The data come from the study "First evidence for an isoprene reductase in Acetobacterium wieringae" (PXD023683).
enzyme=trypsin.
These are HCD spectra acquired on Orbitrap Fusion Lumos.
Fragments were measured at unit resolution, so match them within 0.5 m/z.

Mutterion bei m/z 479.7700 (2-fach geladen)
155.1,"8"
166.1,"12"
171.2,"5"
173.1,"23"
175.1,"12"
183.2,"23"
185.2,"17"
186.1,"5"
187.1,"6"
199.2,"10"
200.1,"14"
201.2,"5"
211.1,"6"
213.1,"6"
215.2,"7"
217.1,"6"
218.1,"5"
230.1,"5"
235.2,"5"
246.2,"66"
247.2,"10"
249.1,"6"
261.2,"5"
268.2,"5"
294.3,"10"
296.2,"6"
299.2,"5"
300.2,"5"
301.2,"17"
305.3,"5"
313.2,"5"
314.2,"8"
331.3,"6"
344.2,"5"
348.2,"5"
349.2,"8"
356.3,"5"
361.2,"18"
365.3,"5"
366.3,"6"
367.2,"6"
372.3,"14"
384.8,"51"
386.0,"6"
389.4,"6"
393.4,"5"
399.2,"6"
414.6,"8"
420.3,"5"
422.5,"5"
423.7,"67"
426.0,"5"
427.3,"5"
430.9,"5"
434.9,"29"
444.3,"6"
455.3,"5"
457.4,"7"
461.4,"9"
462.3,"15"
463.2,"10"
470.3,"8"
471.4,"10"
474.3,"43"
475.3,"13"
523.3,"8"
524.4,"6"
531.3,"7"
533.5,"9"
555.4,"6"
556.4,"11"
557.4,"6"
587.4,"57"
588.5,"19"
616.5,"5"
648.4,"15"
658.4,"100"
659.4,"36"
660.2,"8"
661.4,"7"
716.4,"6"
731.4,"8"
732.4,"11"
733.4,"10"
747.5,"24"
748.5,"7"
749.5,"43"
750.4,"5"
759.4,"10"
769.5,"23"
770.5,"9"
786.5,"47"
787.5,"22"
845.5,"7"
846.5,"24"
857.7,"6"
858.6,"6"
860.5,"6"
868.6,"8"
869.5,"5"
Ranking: {"TAQAILDAR": "99%"}
Monoisotopic mass: 957.5243 Da
Intensity explained: 40%
Cleavages seen: 7 of 8
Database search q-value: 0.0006
Residues the ladder does not order: T1-A2
Ions assigned:
ion	m/z
b2-18	155.1
b2	173.1
y1	175.1
y2	246.2
y5^2	294.3
b3	301.2
y3	361.2
b4	372.3
y4	474.3
y4 iso1	475.3
y5	587.4
y5 iso1	588.5
y6	658.4
y6 iso1	659.4
y7-17	769.5
y7-17 iso1	770.5
y7	786.5
y7 iso1	787.5